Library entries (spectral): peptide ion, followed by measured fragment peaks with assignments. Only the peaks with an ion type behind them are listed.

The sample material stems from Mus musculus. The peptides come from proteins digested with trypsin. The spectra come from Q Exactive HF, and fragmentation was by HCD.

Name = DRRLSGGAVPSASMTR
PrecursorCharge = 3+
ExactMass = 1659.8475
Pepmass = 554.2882
M/Z RA annotation
104.053 11 imm(M)
112.087 3 imm(R-NH3)
158.092 4 y1-NH3
175.119 21 y1
259.139 4 y2-NH3
375.184 57 y7^2+
407.219 24 b8^2+
424.724 3 y8^2+
456.753 38 b9^2+
494.239 10 y4
515.948 70 y15^3+
540.281 9 b11-NH3^2+
548.287 22 precursor-H2O^3+
548.621 31 precursor-NH3^3+
565.274 12 y5
618.822 4 b13-H2O^2+
627.828 12 b13^2+
652.312 27 y6
693.349 9 b14^2+
725.371 4 b7-NH3
731.357 4 y7-H2O
743.873 11 b15^2+
749.362 100 y7
796.407 29 b8-NH3
848.417 11 y8
895.476 17 b9-NH3
912.499 4 b9
//
Assignment confidence: high, 90%

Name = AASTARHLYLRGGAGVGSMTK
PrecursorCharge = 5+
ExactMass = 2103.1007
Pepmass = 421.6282
M/Z RA annotation
104.053 47 imm(M)
110.072 20 imm(H)
115.087 24 a2
129.102 76 y1-H2O
130.086 57 y1-NH3
136.076 59 imm(Y)
143.081 14 b2
147.113 100 y1
230.149 5 y2-H2O
248.160 18 y2
379.202 16 y3
494.936 12 b15^3+
495.276 13 b15^3+ iso1
505.251 6 y5-H2O
523.251 25 y5
558.303 10 b6
558.805 32 y12-NH3^2+
567.312 12 y12^2+
591.993 5 y17^3+
625.672 31 y18^3+
648.843 13 y13^2+
649.347 15 b12^2+
654.681 13 y19^3+
655.016 20 y19^3+ iso1
713.385 14 b14^2+
741.904 21 b15^2+
//
Assignment confidence: very high, 99%

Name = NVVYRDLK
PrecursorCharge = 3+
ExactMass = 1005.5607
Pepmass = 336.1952
M/Z RA annotation
112.088 5 imm(R-NH3)
129.102 100 y1-H2O
129.113 6 imm(R)
130.086 63 y1-NH3
136.076 39 imm(Y)
147.113 100 y1
186.124 61 a2
242.187 7 y2-H2O
260.197 93 y2
266.166 17 y4^2+
347.697 68 y5^2+
357.211 4 y3-H2O
397.232 61 y6^2+
435.199 52 YRD internal
531.327 5 y4
534.268 67 VYRD internal
548.284 8 YRDL internal
677.367 8 y5-NH3
694.385 31 y5
//
Assignment confidence: very high, 99%

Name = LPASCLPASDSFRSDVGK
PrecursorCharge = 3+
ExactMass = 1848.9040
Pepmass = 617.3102
M/Z RA annotation
120.081 6 imm(F)
129.102 18 y1-H2O
130.086 9 y1-NH3
141.067 1 AS-H2O internal
141.102 39 PA-CO internal
147.113 17 y1
159.077 3 AS internal
169.097 40 PA internal
183.149 26 a2
186.124 4 y2-H2O
187.109 1 y2-NH3
191.049 1 SC internal
204.134 20 y2
211.144 24 b2
238.119 3 PAS-H2O internal
244.075 11 ASC-H2O internal
256.129 14 PAS internal
262.086 11 ASC internal
282.181 7 b3
303.203 27 y3
304.132 2 SCL internal
359.138 11 PASC internal
369.215 3 b4
371.157 5 PASD internal
375.172 4 ASCL internal
444.229 12 a5
448.236 7 y8^2+
454.212 6 b5-H2O
472.224 16 b5
505.753 1 y9^2+
549.269 5 y10^2+
557.311 3 a6
579.615 32 y17^3+
579.950 41 y17^3+ iso1
584.785 4 y11^2+
585.303 5 b6
624.308 6 y12-H2O^2+
624.807 6 y12-H2O^2+ iso1
633.311 100 y12^2+
689.852 16 y13^2+
741.358 11 y14^2+
775.874 3 y15-H2O^2+
784.873 43 y15^2+
808.432 3 y7
811.388 3 y16-H2O^2+
811.890 4 y16-H2O^2+ iso1
820.392 35 y16^2+
868.916 8 y17^2+
895.466 10 y8
1010.491 5 y9
1079.503 2 y10-H2O
1097.520 13 y10
1168.564 11 y11
1247.602 3 y12-H2O
1248.599 4 y12-H2O iso1
1265.614 49 y12
//
Assignment confidence: very high, 99%